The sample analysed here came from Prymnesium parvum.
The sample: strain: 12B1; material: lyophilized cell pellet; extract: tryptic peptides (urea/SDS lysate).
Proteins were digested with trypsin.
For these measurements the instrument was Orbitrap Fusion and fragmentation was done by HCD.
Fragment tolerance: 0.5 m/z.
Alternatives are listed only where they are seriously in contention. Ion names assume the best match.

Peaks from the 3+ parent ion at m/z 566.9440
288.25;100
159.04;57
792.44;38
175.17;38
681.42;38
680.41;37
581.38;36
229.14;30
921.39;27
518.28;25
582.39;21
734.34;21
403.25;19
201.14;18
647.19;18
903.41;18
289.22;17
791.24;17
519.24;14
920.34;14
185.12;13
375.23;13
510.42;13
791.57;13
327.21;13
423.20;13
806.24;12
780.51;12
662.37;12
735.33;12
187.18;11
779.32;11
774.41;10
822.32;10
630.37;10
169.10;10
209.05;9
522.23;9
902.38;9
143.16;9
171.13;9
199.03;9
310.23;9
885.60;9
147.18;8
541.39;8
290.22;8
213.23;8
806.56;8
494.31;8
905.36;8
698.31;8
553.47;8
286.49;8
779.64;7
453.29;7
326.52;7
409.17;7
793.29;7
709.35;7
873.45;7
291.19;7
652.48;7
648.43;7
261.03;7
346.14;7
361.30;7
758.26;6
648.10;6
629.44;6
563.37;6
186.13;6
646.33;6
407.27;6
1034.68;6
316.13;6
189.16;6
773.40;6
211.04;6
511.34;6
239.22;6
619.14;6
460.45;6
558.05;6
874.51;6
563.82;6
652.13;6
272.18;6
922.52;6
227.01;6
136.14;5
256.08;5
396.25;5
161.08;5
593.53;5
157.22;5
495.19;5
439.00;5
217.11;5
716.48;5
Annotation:
ion	m/z
b2	159.04
y1	175.17
b3	272.18
y2	288.25
y3	403.25
y9++ or b5	510.42
y4	518.28
b6-H2O	563.37
b6	581.38
y5-NH3	630.37
y5	647.19
y5 isotope	648.10
b7-H2O	662.37
b7	680.41
y6	734.34
y6 isotope	735.33
y7-H2O	773.40
y7-NH3	774.41
b8	779.32
y7	791.24
y15++	806.56
y8	920.34
Best candidate: SALTHAVVEGSEDDIR [99%]
Theoretical neutral mass: 1697.8220 Da
Bond coverage: 13 of 15
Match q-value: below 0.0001
Protein match: Tim44-like domain-containing protein (AB1Y20_004912, A0AB34IYE8)
Residues: 315-330
Taxon: Prymnesium parvum
Neutral mass: 1697.810 Da
Residues whose order the peaks leave open: T4-A6